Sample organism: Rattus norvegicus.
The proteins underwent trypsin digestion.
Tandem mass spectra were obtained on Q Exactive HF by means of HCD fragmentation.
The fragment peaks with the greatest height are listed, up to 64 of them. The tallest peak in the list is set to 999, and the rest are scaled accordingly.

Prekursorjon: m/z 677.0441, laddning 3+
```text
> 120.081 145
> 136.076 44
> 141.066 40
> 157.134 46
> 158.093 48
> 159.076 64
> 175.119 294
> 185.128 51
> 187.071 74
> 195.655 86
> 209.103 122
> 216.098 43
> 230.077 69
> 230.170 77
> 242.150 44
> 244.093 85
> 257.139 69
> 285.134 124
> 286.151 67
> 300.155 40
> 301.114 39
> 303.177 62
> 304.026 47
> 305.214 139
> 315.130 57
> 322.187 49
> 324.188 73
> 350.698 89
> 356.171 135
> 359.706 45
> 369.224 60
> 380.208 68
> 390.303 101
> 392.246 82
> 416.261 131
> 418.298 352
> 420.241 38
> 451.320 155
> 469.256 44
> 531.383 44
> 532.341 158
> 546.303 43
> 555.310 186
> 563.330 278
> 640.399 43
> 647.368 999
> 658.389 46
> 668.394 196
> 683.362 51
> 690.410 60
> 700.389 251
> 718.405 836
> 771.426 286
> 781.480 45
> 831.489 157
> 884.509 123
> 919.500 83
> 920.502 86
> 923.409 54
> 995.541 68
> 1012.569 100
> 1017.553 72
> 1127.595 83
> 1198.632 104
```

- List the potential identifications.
    [+304.2071]-INDAIADQLAHFLQR	0.99

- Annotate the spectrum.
  120.081 [imm. F], 157.134 [internal AI-28], 158.093 [y1-17], 159.076 [internal DA-28], 175.119 [y1], 185.128 [internal AI], 187.071 [internal DA], 209.103 [internal AH], 216.098 [internal DQ-28], 230.077 [internal ND], 242.150 [internal QL], 244.093 [internal DQ], 257.139 [internal HF-28], 285.134 [internal HF], 286.151 [y2-17], 300.155 [internal DAI], 301.114 [internal NDA], 303.177 [y2], 305.214 [tag ion], 315.130 [internal ADQ], 322.187 [internal LAH], 350.698 [y5(2+)], 356.171 [internal AHF], 390.303 [a1], 416.261 [y3], 418.298 [b1], 469.256 [internal LAHF], 532.341 [b2], 546.303 [y4-17], 563.330 [y4], 647.368 [b3], 683.362 [y5-17], 690.410 [a4], 700.389 [y5], 718.405 [b4], 771.426 [y6], 831.489 [b5], 884.509 [y7], 919.500 [b14-17(2+)], 995.541 [y8-17], 1012.569 [y8], 1017.553 [b7], 1127.595 [y9], 1198.632 [y10]

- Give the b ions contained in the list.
  b1, b2, b3, b4, b5 and b7.